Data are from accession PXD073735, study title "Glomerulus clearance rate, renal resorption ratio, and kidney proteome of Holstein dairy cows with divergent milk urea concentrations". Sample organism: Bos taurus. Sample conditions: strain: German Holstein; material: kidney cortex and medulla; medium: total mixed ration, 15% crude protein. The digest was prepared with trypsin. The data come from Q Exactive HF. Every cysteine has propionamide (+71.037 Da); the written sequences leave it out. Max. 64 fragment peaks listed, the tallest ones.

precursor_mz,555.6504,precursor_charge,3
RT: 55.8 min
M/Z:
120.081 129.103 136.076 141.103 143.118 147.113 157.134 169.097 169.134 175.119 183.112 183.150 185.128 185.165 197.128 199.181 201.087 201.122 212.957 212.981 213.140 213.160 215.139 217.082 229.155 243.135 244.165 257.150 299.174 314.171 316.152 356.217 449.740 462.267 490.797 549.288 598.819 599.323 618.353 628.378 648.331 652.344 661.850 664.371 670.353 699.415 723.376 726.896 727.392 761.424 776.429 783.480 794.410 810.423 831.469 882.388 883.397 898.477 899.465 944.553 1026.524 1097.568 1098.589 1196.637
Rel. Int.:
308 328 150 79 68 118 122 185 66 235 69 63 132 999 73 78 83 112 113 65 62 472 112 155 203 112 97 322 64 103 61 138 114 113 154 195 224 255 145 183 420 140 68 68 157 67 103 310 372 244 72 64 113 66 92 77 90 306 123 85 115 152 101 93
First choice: LVLE[+14.0157]VAQHLGESTVR
Estimated confidence: high
Share of listed intensity explained: 59%
Bonds covered: 10 of 14
Source protein: ATP synthase F(1) complex catalytic subunit beta, mitochondrial (ATP5F1B, P00829)
Identified fragments:
* 185.165 = a2
* 213.160 = b2
* 648.331 = y6
* 727.392 = y13 2+ M+1
* 257.150 = int LE[+14.0157]
* 726.896 = y13 2+
* 898.477 = y8
* 599.323 = y11 2+ M+1
* 175.119 = y1
* 598.819 = y11 2+
* 229.155 = int LE[+14.0157]-CO
* 549.288 = y10 2+
* 670.353 = y12 2+
* 217.082 = int ES
* 1097.568 = y10
* 356.217 = int VLE[+14.0157]
* 1026.524 = y9
* 449.740 = y8 2+
* 462.267 = y4
* 201.122 = int TV
* 215.139 = int E[+14.0157]V-CO
* 243.135 = int E[+14.0157]V
* 314.171 = int E[+14.0157]VA
* 1196.637 = y11
* 776.429 = y14 2+
* 183.112 = int TV-H2O
* 299.174 = int VAQ
* 316.152 = y6-NH3 2+